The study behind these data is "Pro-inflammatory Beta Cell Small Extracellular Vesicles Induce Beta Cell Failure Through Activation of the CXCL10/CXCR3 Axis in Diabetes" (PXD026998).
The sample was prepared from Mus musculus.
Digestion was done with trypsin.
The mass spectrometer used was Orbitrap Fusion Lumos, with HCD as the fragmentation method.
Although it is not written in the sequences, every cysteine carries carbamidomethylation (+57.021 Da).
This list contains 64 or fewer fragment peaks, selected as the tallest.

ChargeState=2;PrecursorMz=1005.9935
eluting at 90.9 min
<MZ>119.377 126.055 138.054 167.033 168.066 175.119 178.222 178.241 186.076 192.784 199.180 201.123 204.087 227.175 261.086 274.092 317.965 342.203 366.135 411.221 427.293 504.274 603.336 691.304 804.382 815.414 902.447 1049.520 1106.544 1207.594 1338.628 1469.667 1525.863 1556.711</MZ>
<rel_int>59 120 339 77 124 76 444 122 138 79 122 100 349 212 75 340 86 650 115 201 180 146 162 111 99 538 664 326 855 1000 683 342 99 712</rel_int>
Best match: ILDISMMTGFSPDVEDLK - 0.99
Modified residues: none | Molecular formula: C88H143N19O30S2 | Mass error: +1.7 ppm | Matched intensity: 67% | Bond coverage: 12 of 17 | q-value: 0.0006 | Protein match: Complement C3 (C3, Q2UVX4) | Protein's organism: Bos taurus | Observed mass: 2009.972 Da | Peptide ends: one end was not made by the enzyme | Order not fixed by the main ion series: P12-D13, E15-K18
Fragment assignments: 199.180 -> a2, 201.123 -> internal-IS, 227.175 -> b2, 342.203 -> b3, 504.274 -> y4, 603.336 -> y5, 815.414 -> y7, 902.447 -> y8, 1049.520 -> y9, 1106.544 -> y10, 1207.594 -> y11, 1338.628 -> y12, 1469.667 -> y13, 1556.711 -> y14